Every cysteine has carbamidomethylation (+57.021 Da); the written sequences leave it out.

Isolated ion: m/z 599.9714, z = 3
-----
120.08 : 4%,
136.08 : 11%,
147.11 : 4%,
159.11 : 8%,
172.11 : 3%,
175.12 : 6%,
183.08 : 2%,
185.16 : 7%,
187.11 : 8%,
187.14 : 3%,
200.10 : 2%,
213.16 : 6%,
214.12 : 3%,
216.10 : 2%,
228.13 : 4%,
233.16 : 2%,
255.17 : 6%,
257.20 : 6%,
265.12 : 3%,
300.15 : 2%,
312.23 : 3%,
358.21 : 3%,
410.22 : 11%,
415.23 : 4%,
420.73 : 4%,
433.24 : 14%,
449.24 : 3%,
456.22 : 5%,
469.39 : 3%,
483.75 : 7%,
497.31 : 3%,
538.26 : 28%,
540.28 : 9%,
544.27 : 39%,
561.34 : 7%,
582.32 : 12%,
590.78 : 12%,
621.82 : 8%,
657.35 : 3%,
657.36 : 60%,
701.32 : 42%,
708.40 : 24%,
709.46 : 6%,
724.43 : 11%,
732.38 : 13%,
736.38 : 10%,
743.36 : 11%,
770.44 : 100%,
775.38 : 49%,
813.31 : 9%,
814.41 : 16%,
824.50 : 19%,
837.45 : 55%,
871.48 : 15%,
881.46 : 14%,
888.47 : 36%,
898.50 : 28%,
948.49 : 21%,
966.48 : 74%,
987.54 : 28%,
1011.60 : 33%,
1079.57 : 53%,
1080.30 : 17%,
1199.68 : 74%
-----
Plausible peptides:
1. QAINEYLEEFKSQAK | near certain, 99%
Modifications: none; Source protein: ATP synthase subunit alpha, chloroplastic (atpA, P26526); Neutral mass: 1796.892 Da; Order not shown by the fragments: Q1-A2, N4-E5, S12-A14
Fragment matches:
mz,ion
966.48,y8
837.45,y7
1079.57,y9
701.32,b6-H2O
538.26,b5-H2O
708.40,y6
948.49,y8-H2O
814.41,b7-H2O
433.24,y4
743.36,y12^2+
410.22,y7-H2O^2+
136.08,imm. Y
540.28,y9^2+
621.82,y10^2+
483.75,y8^2+
561.34,y5
147.11,y1
415.23,y4-H2O
120.08,imm. F
172.11,a2
183.08,b2-NH3
200.10,b2

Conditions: The biological material was derived from Chlamydomonas reinhardtii. Sample details: material: cells, membrane-enriched pellet; treatment: control (UV-B blocked); time: 16 h; medium: High Salt Medium. The proteins were cleaved with trypsin. Run on Q Exactive HF.